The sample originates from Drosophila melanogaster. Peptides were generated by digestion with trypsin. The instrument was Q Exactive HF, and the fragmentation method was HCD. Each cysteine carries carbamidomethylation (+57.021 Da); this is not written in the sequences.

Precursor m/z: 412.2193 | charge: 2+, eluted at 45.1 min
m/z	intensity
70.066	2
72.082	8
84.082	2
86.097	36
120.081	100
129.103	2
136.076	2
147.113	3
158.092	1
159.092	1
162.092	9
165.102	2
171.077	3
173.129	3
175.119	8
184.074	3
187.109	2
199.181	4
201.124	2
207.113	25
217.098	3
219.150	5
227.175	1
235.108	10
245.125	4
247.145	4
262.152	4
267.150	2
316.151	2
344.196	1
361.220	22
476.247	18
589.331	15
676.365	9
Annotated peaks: 72.08: V immonium, 86.10: L/I immonium, 120.08: F immonium, 158.09: y(1)-NH3, 173.13: int(SL-CO), 175.12: y(1), 187.11: int(VS), 201.12: int(SL), 207.11: a(2), 217.10: b(2)-H2O, 235.11: b(2), 245.13: y(2)-NH3, 262.15: y(2), 316.15: int(SLD), 344.20: y(3)-NH3, 361.22: y(3), 476.25: y(4), 589.33: y(5), 676.37: y(6)
Match: FSLDVSR (prob. 99%)
Elemental formula: C36H58N10O12 | Matched intensity: 86% | Cleavages seen: 6 of 6 | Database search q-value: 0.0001 | Source protein: Glutamate dehydrogenase, mitochondrial (Gdh, P54385) | Location: 143-149 | Taxon: Drosophila melanogaster | Neutral mass: 822.424 Da | Residues whose order the peaks leave open: none